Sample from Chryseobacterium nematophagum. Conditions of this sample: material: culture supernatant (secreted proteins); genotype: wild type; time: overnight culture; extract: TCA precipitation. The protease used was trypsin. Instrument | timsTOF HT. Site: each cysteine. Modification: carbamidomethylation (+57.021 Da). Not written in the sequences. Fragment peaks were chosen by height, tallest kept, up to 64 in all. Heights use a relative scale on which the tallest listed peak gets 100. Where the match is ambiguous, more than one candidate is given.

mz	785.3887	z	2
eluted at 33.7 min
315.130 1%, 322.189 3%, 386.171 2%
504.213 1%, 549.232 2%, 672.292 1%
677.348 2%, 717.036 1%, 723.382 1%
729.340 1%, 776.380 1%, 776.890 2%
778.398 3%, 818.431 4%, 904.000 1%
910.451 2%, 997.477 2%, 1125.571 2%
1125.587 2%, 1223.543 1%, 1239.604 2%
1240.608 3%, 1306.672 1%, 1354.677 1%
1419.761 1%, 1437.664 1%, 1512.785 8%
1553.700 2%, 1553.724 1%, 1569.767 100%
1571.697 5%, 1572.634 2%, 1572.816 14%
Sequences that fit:
#1 SEIN[Deamidated]KSSFN[Deamidated]VDLSK (90%)
Mods: deamidation on N4 and deamidation on N9 | Matched intensity: 64% | Bonds covered: 6 of 13 | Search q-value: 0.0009 | From protein: T9SS C-terminal target domain-containing protein (D1632_11970, A0A3M7L6I6) | Protein positions: 404-417 | Species: Chryseobacterium nematophagum | Stretches of unproven order: S1-E2, S7-D11, L12-K14
Fragment matches: 677.348 [y12^2], 729.340 [b7-18], 776.380 [parent-18^2], 910.451 [y8], 997.477 [y9], 1125.571 [y10], 1223.543 [b11], 1240.608 [y11], 1569.767 [parent]